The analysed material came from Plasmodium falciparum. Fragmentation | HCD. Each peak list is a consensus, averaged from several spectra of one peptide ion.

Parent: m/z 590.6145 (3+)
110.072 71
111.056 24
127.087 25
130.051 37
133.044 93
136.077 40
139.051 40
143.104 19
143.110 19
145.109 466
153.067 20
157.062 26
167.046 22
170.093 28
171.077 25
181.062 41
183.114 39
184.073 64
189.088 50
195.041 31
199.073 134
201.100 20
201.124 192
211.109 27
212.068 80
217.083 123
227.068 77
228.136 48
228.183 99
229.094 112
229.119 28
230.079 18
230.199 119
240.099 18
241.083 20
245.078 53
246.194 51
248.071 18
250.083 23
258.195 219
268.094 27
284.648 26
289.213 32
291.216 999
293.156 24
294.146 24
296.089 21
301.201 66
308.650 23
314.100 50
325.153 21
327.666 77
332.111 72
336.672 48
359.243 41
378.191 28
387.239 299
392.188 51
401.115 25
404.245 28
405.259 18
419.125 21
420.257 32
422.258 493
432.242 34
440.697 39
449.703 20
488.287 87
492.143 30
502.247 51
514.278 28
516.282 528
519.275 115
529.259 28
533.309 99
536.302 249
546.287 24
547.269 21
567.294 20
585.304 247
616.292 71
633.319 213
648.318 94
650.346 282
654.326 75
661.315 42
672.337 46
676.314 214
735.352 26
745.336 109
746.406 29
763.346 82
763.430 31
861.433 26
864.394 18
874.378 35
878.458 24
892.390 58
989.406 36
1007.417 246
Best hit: (+144.10)-IEEC(+57.02)SEDINNMK(+144.10)
Conf.: 0.99
PTMs: an iTRAQ 4-plex tag on the N-terminus, carbamidomethylation on C4 and an iTRAQ 4-plex tag on K12 | Elemental formula: C66[13C]6H120N18[15N]2O27S2 | Monoisotopic mass: 1768.8215 Da | Stretches of unproven order: none
Fragment ions: {"133.044": "immonium C(cam)", "145.109": "cleaved tag", "189.088": "int SE-CO", "199.073": "int SE-H2O", "201.100": "int NN-CO", "201.124": "int DI-CO", "217.083": "int SE", "227.068": "int ED-H2O", "228.136": "int IN", "229.094": "int NN", "229.119": "int DI", "230.199": "a1", "245.078": "int ED", "248.071": "int C(+57.02)S", "258.195": "b1", "291.216": "y1", "314.100": "int SED-H2O", "332.111": "int SED", "359.243": "a2", "387.239": "b2", "401.115": "int EEC(+57.02)-H2O", "404.245": "y2-H2O", "419.125": "int EEC(+57.02)", "422.258": "y2", "488.287": "a3", "492.143": "int C(+57.02)SED", "516.282": "b3", "519.275": "y3-NH3", "536.302": "y3", "633.319": "y4-NH3", "648.318": "a4", "650.346": "y4", "676.314": "b4", "735.352": "a5", "745.336": "b5-H2O", "746.406": "y5-NH3", "763.346": "b5", "763.430": "y5", "861.433": "y6-NH3", "864.394": "a6", "874.378": "b6-H2O", "878.458": "y6", "892.390": "b6", "989.406": "b7-H2O", "1007.417": "b7"}